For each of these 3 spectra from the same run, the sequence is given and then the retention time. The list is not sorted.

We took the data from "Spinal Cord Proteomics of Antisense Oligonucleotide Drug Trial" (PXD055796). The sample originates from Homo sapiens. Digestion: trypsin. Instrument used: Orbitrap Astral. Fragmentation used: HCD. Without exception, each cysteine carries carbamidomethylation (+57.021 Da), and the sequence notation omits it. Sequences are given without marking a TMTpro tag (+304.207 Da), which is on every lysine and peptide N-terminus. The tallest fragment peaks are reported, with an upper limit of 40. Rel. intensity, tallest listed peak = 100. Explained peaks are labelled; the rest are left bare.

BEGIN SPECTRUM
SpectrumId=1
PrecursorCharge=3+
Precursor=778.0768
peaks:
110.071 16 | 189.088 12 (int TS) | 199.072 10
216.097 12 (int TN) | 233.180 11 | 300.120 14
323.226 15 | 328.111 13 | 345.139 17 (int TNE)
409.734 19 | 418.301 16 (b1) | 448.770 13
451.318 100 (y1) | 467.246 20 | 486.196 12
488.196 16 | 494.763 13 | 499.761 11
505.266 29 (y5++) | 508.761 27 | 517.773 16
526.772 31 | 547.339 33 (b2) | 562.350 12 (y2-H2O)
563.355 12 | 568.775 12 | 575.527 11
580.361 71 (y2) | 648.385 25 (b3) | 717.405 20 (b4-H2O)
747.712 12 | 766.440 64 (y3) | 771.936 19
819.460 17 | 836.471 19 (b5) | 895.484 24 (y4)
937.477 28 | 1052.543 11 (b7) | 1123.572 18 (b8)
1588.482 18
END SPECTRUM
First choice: LETSTDTAVTNEWEK
Probability: 99%
Alternatives: n/a
Eluted at 7.9 min

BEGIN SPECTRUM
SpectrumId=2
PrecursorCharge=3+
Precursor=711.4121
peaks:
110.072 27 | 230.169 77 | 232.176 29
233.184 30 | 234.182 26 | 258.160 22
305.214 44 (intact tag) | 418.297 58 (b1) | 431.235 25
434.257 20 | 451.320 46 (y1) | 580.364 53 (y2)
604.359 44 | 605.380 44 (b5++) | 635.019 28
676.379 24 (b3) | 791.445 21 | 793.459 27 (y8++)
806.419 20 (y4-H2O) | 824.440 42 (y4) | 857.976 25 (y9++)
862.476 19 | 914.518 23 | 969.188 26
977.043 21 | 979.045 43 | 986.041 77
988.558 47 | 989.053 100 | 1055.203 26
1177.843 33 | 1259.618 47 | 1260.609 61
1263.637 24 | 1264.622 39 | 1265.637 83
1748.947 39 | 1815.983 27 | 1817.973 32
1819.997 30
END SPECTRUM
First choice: IEETKVEDEK
Probability: 99%
Alternatives: n/a
Eluted at 3.9 min

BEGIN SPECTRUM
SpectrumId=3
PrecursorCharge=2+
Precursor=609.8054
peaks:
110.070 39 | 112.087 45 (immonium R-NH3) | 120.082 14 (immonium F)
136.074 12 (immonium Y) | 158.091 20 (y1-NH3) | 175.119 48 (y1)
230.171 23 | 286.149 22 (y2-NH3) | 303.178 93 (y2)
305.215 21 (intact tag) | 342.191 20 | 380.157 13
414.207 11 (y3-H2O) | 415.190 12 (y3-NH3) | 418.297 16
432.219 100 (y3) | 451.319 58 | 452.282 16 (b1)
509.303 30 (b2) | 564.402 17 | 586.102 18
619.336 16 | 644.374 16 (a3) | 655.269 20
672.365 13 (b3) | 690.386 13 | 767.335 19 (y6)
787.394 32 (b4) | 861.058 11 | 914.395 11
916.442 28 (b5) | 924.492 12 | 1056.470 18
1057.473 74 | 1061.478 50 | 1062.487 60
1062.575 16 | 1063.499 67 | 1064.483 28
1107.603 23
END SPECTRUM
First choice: FGYDEQR
Probability: 99%
Alternatives: n/a
Eluted at 2.5 min